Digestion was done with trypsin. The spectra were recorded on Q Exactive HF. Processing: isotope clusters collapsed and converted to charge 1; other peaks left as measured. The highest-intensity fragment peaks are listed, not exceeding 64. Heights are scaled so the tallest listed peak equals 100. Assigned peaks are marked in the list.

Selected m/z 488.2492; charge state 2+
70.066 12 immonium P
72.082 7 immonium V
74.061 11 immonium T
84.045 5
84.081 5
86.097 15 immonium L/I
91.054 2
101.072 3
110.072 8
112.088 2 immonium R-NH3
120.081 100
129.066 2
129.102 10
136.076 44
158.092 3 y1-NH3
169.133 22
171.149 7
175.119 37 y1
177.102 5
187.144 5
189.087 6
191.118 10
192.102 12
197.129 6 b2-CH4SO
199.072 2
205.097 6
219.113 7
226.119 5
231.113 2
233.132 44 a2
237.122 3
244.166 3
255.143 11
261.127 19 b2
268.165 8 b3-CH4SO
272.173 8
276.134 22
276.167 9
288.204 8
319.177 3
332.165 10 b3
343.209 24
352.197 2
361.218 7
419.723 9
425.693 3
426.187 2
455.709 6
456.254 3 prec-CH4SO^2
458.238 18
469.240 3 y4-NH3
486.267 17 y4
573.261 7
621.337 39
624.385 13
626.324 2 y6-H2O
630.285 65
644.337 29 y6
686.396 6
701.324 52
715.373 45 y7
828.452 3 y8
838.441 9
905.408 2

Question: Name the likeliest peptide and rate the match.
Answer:
* M[Oxidation]LAGTPVDR 99%

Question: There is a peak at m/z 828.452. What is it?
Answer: The ion at m/z 828.452 is y8, corresponding to the last 8 residues (LAGTPVDR), charge 1+.

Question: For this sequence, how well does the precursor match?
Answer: Against the calculated m/z of 488.2500, the error is -1.7 ppm.

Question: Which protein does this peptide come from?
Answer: Tricalbin (SMACR_02980, A0A8S8ZX74), residues 420 to 428.